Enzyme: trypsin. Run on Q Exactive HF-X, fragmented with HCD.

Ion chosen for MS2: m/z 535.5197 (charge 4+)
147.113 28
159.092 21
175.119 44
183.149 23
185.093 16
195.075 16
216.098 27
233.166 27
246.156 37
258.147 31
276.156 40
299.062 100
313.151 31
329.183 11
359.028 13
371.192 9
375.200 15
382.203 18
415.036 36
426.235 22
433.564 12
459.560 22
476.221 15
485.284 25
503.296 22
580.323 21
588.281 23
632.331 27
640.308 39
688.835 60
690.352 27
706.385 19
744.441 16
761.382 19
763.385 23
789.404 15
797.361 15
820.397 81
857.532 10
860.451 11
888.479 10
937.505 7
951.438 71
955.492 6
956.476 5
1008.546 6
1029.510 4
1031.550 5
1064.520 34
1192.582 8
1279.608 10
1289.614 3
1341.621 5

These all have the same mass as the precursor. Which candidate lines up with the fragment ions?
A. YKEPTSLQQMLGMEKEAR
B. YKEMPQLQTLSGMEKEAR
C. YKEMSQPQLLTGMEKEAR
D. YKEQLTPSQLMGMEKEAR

It is D, YKEQLTPSQLMGMEKEAR. Counting the matched b and y ions gives 10 for A, 8 for B, 8 for C and 15 for D.

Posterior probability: 0.99
Assigned peaks: y1 (175.119) | y2 (246.156) | y3 (375.200) | y4 (503.296) | y5 (632.331) | y7 (820.397) | y8 (951.438) | y8^2 (476.221) | y9 (1064.520) | y10 (1192.582) | y11 (1279.608) | y11^2 (640.308) | y12^3 (459.560) | b6^2 (382.203) | b7 (860.451) | y4-H2O (485.284) | y10-NH3^2 (588.281) | int(PS) (185.093) | int(SQ) (216.098) | int(KE) (258.147) | int(PSQ) (313.151) | int(SQL) (329.183) | int(EQL) (371.192) | int(PSQL) (426.235)